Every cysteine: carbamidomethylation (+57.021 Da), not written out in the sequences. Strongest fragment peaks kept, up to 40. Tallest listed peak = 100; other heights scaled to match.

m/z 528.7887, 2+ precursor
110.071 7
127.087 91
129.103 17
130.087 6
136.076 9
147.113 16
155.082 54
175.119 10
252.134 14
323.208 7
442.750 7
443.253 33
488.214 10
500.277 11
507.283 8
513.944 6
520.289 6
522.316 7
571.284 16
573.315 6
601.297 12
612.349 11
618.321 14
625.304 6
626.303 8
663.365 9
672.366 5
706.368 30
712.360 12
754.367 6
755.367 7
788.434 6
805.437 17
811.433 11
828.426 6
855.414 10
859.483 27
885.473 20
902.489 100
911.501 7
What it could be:
- GPPVSCIK(+43.01)R, probability 0.90
PTMs: carbamylation on K8
Formula: C44H77N15O13S
Matched intensity: 49%
Cleavages seen: 5 of 8
From protein: Lactotransferrin (LTF, P02788)
Protein's organism: Homo sapiens
Peak identities:
175.119 → y1
706.368 → y5
805.437 → y6
902.489 → y7
500.277 → y8 2+
155.082 → b2
252.134 → b3
127.087 → a2

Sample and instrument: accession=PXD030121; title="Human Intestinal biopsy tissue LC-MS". Sample: Homo sapiens. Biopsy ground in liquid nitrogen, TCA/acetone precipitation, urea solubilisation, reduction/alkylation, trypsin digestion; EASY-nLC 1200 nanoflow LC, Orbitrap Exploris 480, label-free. Sample details: material: colon biopsy tissue; clinical group: severe ulcerative colitis; treatment: none (no infliximab history). Enzymatic digestion was performed using trypsin. Run on Orbitrap Exploris 480, fragmented with HCD.